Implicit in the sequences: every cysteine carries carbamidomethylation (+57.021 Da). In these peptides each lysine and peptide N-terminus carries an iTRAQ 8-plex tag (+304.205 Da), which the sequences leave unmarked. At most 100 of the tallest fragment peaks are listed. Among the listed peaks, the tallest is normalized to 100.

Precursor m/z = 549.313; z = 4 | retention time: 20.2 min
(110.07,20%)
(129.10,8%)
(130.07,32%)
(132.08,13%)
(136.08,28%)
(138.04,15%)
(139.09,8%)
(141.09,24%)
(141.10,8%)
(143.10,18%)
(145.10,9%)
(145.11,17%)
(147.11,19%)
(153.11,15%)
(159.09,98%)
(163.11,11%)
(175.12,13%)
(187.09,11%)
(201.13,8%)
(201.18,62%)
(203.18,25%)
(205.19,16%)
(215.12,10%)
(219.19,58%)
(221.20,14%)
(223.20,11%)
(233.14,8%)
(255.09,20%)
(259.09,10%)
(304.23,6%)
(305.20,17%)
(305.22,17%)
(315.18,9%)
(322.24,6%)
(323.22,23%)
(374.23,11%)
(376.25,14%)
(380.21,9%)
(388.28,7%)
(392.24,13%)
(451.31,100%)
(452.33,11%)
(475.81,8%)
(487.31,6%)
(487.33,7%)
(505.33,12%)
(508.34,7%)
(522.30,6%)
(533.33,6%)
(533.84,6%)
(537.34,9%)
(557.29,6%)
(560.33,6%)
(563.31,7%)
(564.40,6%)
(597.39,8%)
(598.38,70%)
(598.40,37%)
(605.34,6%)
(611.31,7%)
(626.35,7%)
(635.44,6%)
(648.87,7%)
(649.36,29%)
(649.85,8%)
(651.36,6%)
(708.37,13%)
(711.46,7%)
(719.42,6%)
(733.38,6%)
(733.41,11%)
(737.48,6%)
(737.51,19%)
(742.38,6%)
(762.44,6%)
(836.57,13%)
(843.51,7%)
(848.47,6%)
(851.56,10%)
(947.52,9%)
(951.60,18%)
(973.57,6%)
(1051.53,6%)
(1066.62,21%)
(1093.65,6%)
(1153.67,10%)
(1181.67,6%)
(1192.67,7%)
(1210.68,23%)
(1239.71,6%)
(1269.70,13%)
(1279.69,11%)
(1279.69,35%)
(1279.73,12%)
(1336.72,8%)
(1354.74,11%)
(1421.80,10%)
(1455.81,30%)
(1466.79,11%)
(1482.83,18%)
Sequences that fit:
  KVDDSGSWIFK, probability 99%
Theoretical neutral mass: 2193.2562 Da
Explained intensity: 30%
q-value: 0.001
Measured neutral mass: 2193.223 Da
Peak identities: 159.09 = W immonium, 451.31 = y1, 598.38 = y2, 649.36 = b7^2, 711.46 = y3, 733.38 = b8-H2O^2, 737.51 = b1, 836.57 = b2, 951.60 = b3, 1066.62 = b4, 1153.67 = b5, 1192.67 = b6-H2O, 1210.68 = b6, 1279.69 = b7-H2O

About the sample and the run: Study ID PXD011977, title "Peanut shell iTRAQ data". Source species: Arachis hypogaea. Digestion protease: trypsin. Acquisition was done on TripleTOF 5600.